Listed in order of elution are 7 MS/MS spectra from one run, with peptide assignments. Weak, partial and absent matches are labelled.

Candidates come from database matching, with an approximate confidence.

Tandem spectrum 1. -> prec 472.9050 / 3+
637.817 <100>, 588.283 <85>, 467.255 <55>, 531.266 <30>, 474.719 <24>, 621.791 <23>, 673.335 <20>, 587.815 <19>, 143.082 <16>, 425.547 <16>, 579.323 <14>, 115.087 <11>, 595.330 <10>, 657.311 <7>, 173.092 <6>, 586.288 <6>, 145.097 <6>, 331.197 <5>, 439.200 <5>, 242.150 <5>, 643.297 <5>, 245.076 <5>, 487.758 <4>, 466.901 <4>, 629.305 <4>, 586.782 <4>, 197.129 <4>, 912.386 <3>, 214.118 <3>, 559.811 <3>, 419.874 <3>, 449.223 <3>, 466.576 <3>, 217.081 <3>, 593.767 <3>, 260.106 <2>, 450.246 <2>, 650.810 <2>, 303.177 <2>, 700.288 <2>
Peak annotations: 303.177 y2 +QR, 439.200 y6++, 474.719 y7++ +A, 531.266 y8++ +L, 588.283 y9++ +N, 637.817 y10++ +V, 425.547 y10+++, 673.335 y11++ +A, 449.223 y11+++, 143.082 b2 +AA, 242.150 b3 +V, 629.305 y10-NH3++, 115.087 a2, 466.901 parent-H2O+++, 214.118 int VN
Top hit: AAVNLAERC(+57.02)EQR
Conf.: almost certain, 99%

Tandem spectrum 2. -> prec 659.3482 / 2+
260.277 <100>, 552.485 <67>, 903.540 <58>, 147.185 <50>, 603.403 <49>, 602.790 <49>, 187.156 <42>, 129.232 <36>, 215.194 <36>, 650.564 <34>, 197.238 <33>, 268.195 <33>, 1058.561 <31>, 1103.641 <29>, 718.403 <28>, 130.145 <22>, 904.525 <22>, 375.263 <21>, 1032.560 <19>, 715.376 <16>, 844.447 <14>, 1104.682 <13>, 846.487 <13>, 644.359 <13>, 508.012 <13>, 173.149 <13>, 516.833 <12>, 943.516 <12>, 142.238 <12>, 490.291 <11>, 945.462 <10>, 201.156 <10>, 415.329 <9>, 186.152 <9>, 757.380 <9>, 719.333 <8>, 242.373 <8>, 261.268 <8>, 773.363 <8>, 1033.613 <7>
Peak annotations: 715.376 b7
Top hit: LTAEGKDIDDLK
Conf.: about even, 60%
Could also be: something unlisted (about even, 40%)

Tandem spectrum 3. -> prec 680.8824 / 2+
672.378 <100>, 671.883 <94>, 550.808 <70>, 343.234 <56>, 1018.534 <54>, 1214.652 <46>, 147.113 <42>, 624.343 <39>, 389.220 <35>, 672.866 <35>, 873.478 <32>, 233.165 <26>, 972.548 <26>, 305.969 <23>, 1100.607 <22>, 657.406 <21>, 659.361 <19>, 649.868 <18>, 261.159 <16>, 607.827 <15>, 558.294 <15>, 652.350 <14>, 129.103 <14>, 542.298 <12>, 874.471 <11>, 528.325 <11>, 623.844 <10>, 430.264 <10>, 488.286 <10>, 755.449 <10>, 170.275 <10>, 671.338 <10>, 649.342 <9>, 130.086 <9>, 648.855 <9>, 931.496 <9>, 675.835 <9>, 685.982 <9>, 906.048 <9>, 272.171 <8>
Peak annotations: 147.113 y1 +K, 343.234 y3 +PV, 430.264 y4 +S, 657.406 y6 +RA, 873.478 y8 +SE, 972.548 y9 +V, 1100.607 y10 +Q, 550.808 y10++, 624.343 y11++ +F, 261.159 b2 +LF, 389.220 b3 +Q, 488.286 b4 +V, 931.496 b8, 1018.534 b9 +S, 558.294 b10++ +P, 1214.652 b11 +V, 607.827 b11++, 129.103 y1-H2O, 130.086 y1-NH3, 542.298 y10-NH3++, 233.165 a2, 671.883 parent-H2O++, 672.378 parent-NH3++
Top hit: LFQVSERASPVK
Conf.: almost certain, 99%

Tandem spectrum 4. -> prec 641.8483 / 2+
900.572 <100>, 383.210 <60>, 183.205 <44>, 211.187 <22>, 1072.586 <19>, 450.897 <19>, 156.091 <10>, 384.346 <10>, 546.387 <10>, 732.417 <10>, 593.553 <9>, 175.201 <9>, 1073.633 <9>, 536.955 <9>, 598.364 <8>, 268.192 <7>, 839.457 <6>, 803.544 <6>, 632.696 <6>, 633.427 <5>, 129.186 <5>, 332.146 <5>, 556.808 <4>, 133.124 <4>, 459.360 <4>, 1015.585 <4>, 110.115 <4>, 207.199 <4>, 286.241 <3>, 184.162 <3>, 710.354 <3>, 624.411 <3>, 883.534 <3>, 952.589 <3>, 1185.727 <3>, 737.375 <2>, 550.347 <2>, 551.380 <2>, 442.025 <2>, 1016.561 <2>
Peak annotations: 732.417 y6, 737.375 b7
Top hit: PLGDPAWSGVKR
Conf.: about even, 60%
Could also be: something unlisted (about even, 40%)

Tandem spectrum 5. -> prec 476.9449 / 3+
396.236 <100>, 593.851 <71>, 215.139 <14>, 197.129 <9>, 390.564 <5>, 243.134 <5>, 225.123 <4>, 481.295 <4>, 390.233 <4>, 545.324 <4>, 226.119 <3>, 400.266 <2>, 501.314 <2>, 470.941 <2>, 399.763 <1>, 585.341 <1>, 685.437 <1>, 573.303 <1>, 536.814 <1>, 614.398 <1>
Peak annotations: 400.266 y3 +PRK, 501.314 y4 +T, 614.398 y5 +L, 685.437 y6 +A, 399.763 y7++ +L, 481.295 y8++ +Y, 545.324 y9++ +Q, 593.851 y10++ +P, 396.236 y10+++, 243.134 b2 +EL, 536.814 y9-NH3++, 585.341 y10-NH3++, 225.123 b2-H2O, 215.139 a2, 470.941 parent-H2O+++, 226.119 int PQ, 573.303 int PQYLA
Top hit: ELPQYLALTPRK
Conf.: almost certain, 99%

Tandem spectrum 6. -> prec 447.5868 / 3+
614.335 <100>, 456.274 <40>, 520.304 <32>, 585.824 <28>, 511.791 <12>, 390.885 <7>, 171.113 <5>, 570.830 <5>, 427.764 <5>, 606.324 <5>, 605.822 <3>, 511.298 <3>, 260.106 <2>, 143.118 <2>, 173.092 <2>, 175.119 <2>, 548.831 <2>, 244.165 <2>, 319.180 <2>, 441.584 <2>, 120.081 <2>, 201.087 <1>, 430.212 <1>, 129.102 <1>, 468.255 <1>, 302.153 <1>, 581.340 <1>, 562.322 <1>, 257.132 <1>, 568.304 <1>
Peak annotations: 175.119 y1 +R, 427.764 y7++, 456.274 y8++ +G, 520.304 y9++ +Q, 585.824 y10++ +M, 390.885 y10+++, 614.335 y11++ +G, 171.113 b2 +LG, 302.153 b3 +M, 430.212 b4 +Q, 511.298 y9-H2O++, 511.791 y9-NH3++, 605.822 y11-NH3++, 143.118 a2, 441.584 parent-H2O+++, 173.092 int EA-CO, 201.087 int EA, 260.106 int MQ, 606.324 y11-NH3++ isotope
Top hit: LGMQGPLEALRR
Conf.: almost certain, 99%

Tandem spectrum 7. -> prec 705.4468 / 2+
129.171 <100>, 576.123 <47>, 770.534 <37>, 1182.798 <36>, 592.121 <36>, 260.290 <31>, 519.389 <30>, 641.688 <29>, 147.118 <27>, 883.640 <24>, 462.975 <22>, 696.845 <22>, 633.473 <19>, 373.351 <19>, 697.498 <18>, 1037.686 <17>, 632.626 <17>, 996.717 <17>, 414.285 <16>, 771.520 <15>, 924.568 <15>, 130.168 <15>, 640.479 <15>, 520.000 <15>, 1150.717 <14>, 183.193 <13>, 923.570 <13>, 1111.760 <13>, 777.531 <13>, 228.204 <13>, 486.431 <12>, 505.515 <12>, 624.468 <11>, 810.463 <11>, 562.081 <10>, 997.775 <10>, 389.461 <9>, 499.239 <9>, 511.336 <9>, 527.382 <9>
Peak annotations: 1150.717 b10
Top hit: KVADLIHFLLLK
Conf.: about even, 60%
Could also be: something unlisted (about even, 40%)

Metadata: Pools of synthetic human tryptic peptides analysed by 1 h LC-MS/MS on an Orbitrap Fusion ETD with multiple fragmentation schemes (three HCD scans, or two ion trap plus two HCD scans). Sample details: run type: standard. Frag. method: HCD. Sample: chemically synthesised peptides.